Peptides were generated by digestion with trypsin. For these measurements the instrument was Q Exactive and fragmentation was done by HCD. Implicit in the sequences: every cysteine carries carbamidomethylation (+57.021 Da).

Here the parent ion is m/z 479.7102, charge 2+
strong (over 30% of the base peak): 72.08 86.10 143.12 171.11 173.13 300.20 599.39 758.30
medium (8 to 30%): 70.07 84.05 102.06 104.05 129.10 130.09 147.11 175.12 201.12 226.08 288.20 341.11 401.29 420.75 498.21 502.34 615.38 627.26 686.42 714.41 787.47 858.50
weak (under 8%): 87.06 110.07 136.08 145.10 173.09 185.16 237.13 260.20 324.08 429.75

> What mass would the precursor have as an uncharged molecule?
In daltons, 957.406, from (m/z − 1.00728) × 2.

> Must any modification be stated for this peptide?
No, there is none to report.

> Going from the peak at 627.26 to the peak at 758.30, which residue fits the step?
The residue matching the gap of 131.04 is methionine (M), residue mass 131.04.

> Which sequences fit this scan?
SLMECYR (high)

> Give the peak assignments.
ion	m/z
y1	175.12
y3	498.21
y4	627.26
y5	758.30
b2	201.12
a2	173.13
imm E-H2O	84.05
imm L/I	86.10
imm E	102.06
imm M	104.05
imm Y	136.08
Apparently also in the isolation window: VATANQLLK, 2+, precursor 479.29. Ions: y1 147.11, b2 171.11, y2 260.20, y5 615.38, y6 686.42, y7 787.47, y8 858.50